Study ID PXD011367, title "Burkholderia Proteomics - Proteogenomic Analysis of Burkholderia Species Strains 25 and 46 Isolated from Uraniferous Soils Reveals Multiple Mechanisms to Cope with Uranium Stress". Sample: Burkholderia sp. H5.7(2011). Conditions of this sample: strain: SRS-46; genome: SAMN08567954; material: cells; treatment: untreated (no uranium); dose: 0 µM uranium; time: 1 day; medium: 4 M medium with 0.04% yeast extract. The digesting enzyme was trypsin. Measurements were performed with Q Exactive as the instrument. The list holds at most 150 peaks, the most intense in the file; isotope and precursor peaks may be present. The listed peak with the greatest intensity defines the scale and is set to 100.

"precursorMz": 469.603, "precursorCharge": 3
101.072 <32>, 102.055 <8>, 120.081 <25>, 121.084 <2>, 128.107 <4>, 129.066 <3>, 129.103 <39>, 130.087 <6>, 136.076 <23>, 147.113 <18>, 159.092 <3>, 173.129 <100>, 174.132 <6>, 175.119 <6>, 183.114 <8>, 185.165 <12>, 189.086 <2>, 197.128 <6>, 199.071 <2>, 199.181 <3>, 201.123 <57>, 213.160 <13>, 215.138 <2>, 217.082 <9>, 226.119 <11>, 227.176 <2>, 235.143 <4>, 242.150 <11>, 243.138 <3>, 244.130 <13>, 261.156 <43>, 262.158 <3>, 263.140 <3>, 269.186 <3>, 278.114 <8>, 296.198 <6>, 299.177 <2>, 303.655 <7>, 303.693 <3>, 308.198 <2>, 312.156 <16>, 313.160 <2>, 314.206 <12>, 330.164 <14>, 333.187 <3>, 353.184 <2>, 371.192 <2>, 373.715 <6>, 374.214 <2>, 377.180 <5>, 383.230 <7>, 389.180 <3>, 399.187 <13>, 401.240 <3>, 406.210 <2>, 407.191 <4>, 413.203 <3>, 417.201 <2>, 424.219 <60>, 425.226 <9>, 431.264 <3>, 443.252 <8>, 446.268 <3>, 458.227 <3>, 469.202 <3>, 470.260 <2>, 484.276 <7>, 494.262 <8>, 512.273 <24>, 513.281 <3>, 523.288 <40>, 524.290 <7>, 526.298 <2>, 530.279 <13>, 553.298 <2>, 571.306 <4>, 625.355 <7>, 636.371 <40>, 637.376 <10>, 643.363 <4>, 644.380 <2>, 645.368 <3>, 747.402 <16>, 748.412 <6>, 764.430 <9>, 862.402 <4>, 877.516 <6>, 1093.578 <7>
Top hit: TVISELQLVYNK
Confidence: 0.99
Mods: none | Chemical formula: C64H107N15O20 | Theoretical neutral mass: 1405.7817 Da | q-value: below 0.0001 | Measured neutral mass: 1405.787 Da | Order not fixed by the main ion series: T1-V2
Marked peaks: Imm-Q at 101.072, Imm-E at 102.055, y1-H2O at 129.103, y1-NH3 at 130.087, Imm-Y at 136.076, y1 at 147.113, a2 at 173.129, a2 isotope at 174.132, b2-H2O at 183.114, internal-VI-CO at 185.165, internal-SE-CO at 189.086, internal-SE-H2O at 199.071, b2 at 201.123, internal-VI at 213.160, internal-SE at 217.082, internal-VY-CO at 235.143, internal-LQ at 242.150, y2-NH3 at 244.130, y2 at 261.156, y2 isotope at 262.158, internal-VY at 263.140, internal-YN at 278.114, b3-H2O at 296.198, internal-ISE-H2O at 312.156, internal-ISE-H2O isotope at 313.160, b3 at 314.206, internal-ISE at 330.164, internal-ELQ-H2O at 353.184, internal-ELQ at 371.192, internal-VYN at 377.180, b4-H2O at 383.230, b4 at 401.240, y3-H2O at 406.210, y3-NH3 at 407.191, y3 at 424.219, y3 isotope at 425.226, internal-ISEL at 443.252, internal-SELQ at 458.227, internal-ELQL at 484.276, b5-H2O at 512.273, b5-H2O isotope at 513.281, y4 at 523.288, y4 isotope at 524.290, b5 at 530.279, b6-H2O at 625.355, y5 at 636.371, y5 isotope at 637.376, b6 at 643.363, y6-NH3 at 747.402, y6-NH3 isotope at 748.412, y6 at 764.430, y7 at 877.516, y9 at 1093.578